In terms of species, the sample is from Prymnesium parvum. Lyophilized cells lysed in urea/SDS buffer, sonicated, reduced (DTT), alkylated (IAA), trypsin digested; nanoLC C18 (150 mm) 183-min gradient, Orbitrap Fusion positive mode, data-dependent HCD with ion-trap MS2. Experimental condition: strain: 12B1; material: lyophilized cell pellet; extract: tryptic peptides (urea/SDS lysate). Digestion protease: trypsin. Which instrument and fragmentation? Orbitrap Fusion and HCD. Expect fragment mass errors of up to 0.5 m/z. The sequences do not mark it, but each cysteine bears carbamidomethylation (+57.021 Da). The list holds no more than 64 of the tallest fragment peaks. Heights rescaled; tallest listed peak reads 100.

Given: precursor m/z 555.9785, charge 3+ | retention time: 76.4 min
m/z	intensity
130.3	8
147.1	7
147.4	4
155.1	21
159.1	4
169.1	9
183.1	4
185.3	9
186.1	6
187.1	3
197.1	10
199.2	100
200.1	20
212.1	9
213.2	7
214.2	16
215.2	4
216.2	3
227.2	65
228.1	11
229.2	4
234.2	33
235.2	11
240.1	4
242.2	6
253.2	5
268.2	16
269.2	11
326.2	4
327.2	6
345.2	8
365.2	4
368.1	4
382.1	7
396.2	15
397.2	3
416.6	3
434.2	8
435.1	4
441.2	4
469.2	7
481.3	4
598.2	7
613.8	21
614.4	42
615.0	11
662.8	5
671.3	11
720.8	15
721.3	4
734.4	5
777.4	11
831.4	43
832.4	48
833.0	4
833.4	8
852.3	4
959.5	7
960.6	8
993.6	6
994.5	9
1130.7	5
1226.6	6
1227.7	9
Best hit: LLVNPGLKPGGWAESK [confident, 99%]
Modified residues: none
Molecular formula: C77H124N20O21
Calculated mass: 1664.9250 Da
Error: -6.8 ppm
Bonds covered: 10 of 15
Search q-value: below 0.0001
Protein's organism: Prymnesium parvum
Labelled peaks: {"147.1": "y1+", "159.1": "imm. W", "199.2": "a2+", "227.2": "b2+", "234.2": "y2+", "326.2": "b3+", "345.2": "y3-H2O+", "434.2": "y4+", "613.8": "y12++", "671.3": "y13++", "720.8": "y14++", "734.4": "y7+", "777.4": "y15++", "831.4": "y8+", "959.5": "y9+", "1226.6": "y12+"}